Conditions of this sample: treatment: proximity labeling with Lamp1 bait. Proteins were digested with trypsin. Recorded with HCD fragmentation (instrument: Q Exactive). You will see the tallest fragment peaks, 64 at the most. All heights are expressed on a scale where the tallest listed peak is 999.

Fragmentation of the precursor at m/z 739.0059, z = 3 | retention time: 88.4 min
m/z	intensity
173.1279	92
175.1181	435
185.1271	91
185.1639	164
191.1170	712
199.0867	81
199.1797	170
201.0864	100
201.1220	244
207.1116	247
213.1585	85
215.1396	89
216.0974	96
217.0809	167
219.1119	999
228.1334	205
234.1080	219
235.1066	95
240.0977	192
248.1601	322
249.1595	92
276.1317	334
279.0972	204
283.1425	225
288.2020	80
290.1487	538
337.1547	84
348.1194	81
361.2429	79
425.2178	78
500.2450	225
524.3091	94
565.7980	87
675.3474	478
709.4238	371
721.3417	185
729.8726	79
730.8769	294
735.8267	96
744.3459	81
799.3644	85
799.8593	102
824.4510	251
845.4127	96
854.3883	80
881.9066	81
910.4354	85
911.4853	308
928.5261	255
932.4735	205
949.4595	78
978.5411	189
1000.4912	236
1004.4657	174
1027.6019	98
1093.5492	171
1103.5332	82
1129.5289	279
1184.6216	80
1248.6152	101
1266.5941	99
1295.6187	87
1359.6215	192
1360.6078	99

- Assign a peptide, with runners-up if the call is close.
  #1 FAAYFQQGDM[Oxidation]ESN[Deamidated]GKYITK: confident, 99%

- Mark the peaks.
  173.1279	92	?
175.1181	435	?
185.1271	91	?
185.1639	164	?
191.1170	712	a2+
199.0867	81	?
199.1797	170	?
201.0864	100	?
201.1220	244	?
207.1116	247	?
213.1585	85	?
215.1396	89	?
216.0974	96	?
217.0809	167	?
219.1119	999	b2+
228.1334	205	?
234.1080	219	?
235.1066	95	?
240.0977	192	?
248.1601	322	y2+
249.1595	92	?
276.1317	334	?
279.0972	204	?
283.1425	225	?
288.2020	80	?
290.1487	538	b3+
337.1547	84	?
348.1194	81	?
361.2429	79	y3+
425.2178	78	?
500.2450	225	?
524.3091	94	y4+
565.7980	87	?
675.3474	478	?
709.4238	371	y6+
721.3417	185	?
729.8726	79	?
730.8769	294	?
735.8267	96	y13-NH3++
744.3459	81	y13++
799.3644	85	y14-H2O++
799.8593	102	y14-NH3++
824.4510	251	y7+
845.4127	96	?
854.3883	80	?
881.9066	81	y15++
910.4354	85	?
911.4853	308	y8+
928.5261	255	?
932.4735	205	?
949.4595	78	?
978.5411	189	?
1000.4912	236	?
1004.4657	174	?
1027.6019	98	?
1093.5492	171	?
1103.5332	82	?
1129.5289	279	?
1184.6216	80	?
1248.6152	101	?
1266.5941	99	?
1295.6187	87	y12-CH4SO+
1359.6215	192	y12+
1360.6078	99	?

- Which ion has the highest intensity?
  The identity of the m/z 219.1119 peak is b2+: the first 2 residues (FA), charge 1+.

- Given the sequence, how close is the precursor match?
  From the calculated m/z, 739.0053, an error of +0.9 ppm follows.